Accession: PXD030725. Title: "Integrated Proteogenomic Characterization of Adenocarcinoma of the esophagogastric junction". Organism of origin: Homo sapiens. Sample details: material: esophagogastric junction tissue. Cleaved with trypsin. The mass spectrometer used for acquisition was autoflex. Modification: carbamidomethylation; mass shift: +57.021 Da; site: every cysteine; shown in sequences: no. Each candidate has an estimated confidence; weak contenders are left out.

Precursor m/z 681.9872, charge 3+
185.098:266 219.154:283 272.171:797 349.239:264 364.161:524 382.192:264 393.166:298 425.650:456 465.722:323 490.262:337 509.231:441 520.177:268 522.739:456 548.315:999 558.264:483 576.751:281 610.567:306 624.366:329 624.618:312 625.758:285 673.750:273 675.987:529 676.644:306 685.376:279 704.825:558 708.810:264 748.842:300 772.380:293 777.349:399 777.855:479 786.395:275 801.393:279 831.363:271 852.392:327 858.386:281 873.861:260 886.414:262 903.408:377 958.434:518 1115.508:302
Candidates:
* KDVFFYQADDEHYIPR as its M+1 isotope (50%)
* KDVFFYQ(+0.98)ADDEHYIPR (25%)
Either deamidation, or the instrument picked a heavier isotope.
Labelled peaks (first sequence):
| m/z | ion |
|---|---|
| 272.171 | y(2) |
| 490.262 | b(4) |
| 522.739 | y(8)++ |
| 548.315 | y(4) |
| 558.264 | y(9)++ |
| 675.987 | prec-NH3+++ |
| 685.376 | y(5) |
| 777.349 | y(12)++ |
| 777.855 | y(12)++ isotope |
| 886.414 | b(14)++ |
| 1115.508 | y(9) |